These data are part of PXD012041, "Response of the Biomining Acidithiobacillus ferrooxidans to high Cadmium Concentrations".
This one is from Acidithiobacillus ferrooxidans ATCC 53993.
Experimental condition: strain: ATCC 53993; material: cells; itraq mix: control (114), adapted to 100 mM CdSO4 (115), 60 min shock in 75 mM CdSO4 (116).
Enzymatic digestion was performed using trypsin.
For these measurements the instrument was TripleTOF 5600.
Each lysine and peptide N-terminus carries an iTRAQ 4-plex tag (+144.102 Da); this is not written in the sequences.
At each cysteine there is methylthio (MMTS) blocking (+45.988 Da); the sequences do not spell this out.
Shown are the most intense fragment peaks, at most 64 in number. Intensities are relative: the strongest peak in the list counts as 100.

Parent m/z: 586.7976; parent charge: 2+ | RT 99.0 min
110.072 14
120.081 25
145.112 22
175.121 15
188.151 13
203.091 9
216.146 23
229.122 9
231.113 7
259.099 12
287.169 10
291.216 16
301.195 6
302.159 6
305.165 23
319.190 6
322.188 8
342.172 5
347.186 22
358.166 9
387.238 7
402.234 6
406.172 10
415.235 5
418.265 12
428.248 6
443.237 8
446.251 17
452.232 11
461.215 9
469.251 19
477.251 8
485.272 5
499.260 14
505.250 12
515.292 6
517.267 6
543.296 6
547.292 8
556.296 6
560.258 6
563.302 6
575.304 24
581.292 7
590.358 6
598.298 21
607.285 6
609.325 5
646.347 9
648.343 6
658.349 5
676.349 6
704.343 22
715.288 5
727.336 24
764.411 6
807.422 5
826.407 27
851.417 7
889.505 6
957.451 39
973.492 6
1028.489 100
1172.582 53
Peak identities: {"immonium F": 120.081, "y_1+": 175.121, "a_1+": 188.151, "b_1+": 216.146, "y_2-NH3+": 305.165, "a_2+": 319.190, "y_2+": 322.188, "b_2+": 347.186, "a_3+": 418.265, "b_3-H2O+": 428.248, "b_3+": 446.251, "y_3-NH3+": 452.232, "y_3+": 469.251, "b_4+": 575.304, "y_4+": 598.298, "a_5+": 676.349, "b_5+": 704.343, "y_5+": 727.336, "y_6+": 826.407, "b_6+": 851.417, "y_7+": 957.451, "parent+": 1172.582}
Match: AMVEEFFR - almost certain
Mods: only the fixed ones
Formula: C51[13C]3H81N12[15N]O14S
Calculated monoisotopic mass: 1171.5818 Da
Mass error: -1.0 ppm
Matched intensity: 50%
Cleavages seen: 7 of 7
Species: Acidithiobacillus ferrooxidans
Observed mass: 1171.581 Da
Order not fixed by the main ion series: none